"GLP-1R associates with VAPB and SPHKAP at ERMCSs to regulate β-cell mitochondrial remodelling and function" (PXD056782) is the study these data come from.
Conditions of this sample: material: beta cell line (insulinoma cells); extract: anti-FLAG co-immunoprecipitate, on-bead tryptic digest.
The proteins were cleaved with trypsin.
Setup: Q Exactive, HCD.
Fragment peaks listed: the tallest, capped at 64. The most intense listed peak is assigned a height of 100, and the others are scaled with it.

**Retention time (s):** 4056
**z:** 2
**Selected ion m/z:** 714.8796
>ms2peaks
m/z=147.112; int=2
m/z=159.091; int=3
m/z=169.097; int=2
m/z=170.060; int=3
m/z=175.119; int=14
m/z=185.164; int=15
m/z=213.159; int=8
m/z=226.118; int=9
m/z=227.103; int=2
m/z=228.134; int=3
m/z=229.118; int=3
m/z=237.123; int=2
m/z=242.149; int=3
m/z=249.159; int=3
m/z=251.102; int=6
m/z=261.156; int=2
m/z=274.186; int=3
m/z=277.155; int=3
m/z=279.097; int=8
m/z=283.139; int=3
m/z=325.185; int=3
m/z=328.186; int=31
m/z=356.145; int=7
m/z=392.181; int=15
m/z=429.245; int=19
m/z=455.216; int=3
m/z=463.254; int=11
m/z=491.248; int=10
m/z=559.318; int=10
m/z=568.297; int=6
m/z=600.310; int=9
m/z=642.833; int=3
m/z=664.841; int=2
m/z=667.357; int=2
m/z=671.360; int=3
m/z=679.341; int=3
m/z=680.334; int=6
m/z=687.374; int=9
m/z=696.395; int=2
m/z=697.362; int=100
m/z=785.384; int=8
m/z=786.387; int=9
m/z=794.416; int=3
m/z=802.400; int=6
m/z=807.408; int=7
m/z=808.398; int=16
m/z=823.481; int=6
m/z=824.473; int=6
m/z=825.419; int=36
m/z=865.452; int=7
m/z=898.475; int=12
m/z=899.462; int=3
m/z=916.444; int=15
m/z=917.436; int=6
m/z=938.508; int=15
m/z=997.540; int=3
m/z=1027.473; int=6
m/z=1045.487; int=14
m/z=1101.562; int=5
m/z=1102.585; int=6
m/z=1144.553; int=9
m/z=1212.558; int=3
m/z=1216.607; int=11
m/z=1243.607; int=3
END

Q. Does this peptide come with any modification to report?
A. No, nothing to report.

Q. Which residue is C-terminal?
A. The residue is arginine (R).

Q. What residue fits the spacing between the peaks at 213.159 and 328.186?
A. Peak-to-peak difference 115.027; matches aspartate (D), residue mass 115.027.

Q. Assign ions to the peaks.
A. 169.10 = int. PA | 175.12 = y1 | 185.16 = a2 | 213.16 = b2 | 226.12 = int. QP | 229.12 = int. LD | 242.15 = int. IQ | 249.16 = int. YI-28 | 251.10 = int. DY-28 | 277.16 = int. YI | 279.10 = int. DY | 328.19 = b3 | 392.18 = int. LDY | 463.25 = a4 | 491.25 = b4 | 600.31 = y5 | 679.34 = y6-18 | 680.33 = y6-17 | 697.36 = y6 | 807.41 = y7-18 | 808.40 = y7-17 | 825.42 = y7 | 938.51 = y8 | 997.54 = b9 | 1101.56 = y9 | 1216.61 = y10

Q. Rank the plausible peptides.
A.
  VLDYIQPPAQER, probability 0.99

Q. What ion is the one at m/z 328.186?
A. mz=328.186; ion=b3; description=the first 3 residues (VLD), charge 1+

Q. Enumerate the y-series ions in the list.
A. y1, y5, y6, y7, y8, y9 and y10.